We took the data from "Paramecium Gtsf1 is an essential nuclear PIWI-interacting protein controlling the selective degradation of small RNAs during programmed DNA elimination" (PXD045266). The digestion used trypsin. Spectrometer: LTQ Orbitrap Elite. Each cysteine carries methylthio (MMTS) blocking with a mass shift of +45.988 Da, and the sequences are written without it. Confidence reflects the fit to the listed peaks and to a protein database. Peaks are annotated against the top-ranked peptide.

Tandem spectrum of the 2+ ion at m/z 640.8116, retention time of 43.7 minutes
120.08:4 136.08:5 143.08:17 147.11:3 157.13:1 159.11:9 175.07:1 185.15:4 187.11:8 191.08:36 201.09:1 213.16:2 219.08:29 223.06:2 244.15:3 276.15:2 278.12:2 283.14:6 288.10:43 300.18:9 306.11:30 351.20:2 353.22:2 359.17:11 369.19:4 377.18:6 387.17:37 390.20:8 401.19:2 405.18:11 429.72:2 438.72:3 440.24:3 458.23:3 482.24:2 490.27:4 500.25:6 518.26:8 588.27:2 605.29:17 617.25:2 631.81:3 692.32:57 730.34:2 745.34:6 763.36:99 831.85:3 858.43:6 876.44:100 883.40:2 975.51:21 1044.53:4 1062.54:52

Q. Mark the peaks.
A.
y1	147.11
y2	276.15
y3	390.20
y5	605.29
y6	692.32
y8	876.44
y8^2	438.72
y9	975.51
y10	1062.54
b2	219.08
b3	306.11
b4	405.18
b5	518.26
b8	763.36
y5-NH3	588.27
y8-H2O	858.43
y8-H2O^2	429.72
y10-H2O	1044.53
b3-H2O	288.10
b4-H2O	387.17
b5-H2O	500.25
a2	191.08
a3	278.12
a4	377.18
a5	490.27
parent-H2O^2	631.81
int SV-CO	159.11
int SV	187.11
int VL	213.16

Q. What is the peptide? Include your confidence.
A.
- SMSVLASSQNEK, very strong

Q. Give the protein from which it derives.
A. P-type Ca(2+) transporter (POCTA_138.1.T0680034, A0A8S1VI47, Paramecium octaurelia), residues 500 to 511; it is shared, with other genes numbering 1.

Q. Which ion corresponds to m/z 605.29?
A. The signal at m/z 605.29 corresponds to y5, namely the last 5 residues (SQNEK), charge 1+.

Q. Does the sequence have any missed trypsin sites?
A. Zero.

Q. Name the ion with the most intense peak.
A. m/z 876.44: y8, the last 8 residues (LASSQNEK), charge 1+.